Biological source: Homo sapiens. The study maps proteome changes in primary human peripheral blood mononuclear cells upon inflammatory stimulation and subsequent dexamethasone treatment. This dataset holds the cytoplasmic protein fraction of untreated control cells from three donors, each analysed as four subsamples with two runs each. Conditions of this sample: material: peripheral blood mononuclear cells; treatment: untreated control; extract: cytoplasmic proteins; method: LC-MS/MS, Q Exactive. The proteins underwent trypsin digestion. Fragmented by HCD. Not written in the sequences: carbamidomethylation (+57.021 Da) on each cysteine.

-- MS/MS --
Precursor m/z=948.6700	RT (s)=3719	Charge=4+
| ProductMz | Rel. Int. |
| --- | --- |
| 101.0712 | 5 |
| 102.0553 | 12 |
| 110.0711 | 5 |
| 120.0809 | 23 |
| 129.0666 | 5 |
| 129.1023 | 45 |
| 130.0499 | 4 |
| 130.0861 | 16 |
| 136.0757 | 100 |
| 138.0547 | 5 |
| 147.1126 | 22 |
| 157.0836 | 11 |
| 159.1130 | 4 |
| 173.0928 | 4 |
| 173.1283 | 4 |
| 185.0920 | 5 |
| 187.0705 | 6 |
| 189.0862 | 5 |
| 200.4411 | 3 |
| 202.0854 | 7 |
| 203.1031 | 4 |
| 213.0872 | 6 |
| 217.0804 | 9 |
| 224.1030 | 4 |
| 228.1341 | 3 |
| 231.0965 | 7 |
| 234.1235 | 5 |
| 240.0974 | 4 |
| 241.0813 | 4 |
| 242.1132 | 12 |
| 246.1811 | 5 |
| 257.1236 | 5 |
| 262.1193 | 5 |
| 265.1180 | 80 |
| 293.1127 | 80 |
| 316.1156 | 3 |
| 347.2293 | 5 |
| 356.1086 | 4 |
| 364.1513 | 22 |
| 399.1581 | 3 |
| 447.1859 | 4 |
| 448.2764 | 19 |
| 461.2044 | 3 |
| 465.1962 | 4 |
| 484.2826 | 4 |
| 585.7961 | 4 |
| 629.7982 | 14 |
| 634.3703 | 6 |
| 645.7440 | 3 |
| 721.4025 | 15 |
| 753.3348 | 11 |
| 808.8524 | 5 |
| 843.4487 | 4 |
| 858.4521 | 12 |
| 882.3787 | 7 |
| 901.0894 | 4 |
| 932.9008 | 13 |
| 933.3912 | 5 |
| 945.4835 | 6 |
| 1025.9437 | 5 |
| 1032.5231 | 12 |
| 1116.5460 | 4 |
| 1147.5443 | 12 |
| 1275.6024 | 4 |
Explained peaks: y1 +K at 147.1126 | y2 +V at 246.1811 | y3 +T at 347.2293 | y4 +T at 448.2764 | y6 +SV at 634.3703 | y7 +S at 721.4025 | y8 +H at 858.4521 | y9 +S at 945.4835 | y10 +S at 1032.5231 | y11 +D at 1147.5443 | y12 +Q at 1275.6024 | y14²⁺ +DD at 753.3348 | y16²⁺ +EE at 882.3787 | y17²⁺ +T at 932.9008 | y19²⁺ +GE at 1025.9437 | b2 +YE at 293.1127 | b3 +A at 364.1513 | b4 +T at 465.1962 | y1-H2O at 129.1023 | y1-NH3 at 130.0861 | y12-NH3²⁺ at 629.7982 | y15-H2O²⁺ at 808.8524 | b4-H2O at 447.1859 | a2 at 265.1180 | int(AT) at 173.0928 | int(TT-H2O) at 185.0920 | int(EG) at 187.0705 | int(TS) at 189.0862 | int(TT) at 203.1031 | int(ET-H2O) at 213.0872 | int(SE) at 217.0804 | int(VQ) at 228.1341 | int(ET) at 231.0965 | int(QQ) at 257.1236 | int(SSHS) at 399.1581 | int(VQQK) at 484.2826 | Imm-Q at 101.0712 | Imm-E at 102.0553 | Imm-H at 110.0711 | Imm-F at 120.0809 | Imm-Y at 136.0757
Peptide call: YEATSVQQKVN(deam)FSEEGETEEDDQDSSHSSVTTVK
P(correct): 40%
Other contenders: YEATSVQQKVNFSEEGETEEDDQDSSHSSVTTVK via the M+1 peak, probability 25%; YEATSVQ(deam)QKVNFSEEGETEEDDQDSSHSSVTTVK, probability 20%; YEATSVQQ(deam)KVNFSEEGETEEDDQDSSHSSVTTVK, probability 15%
From protein: Torsin-1A-interacting protein 1 (TOR1AIP1, Q5JTV8) | Taxon: Homo sapiens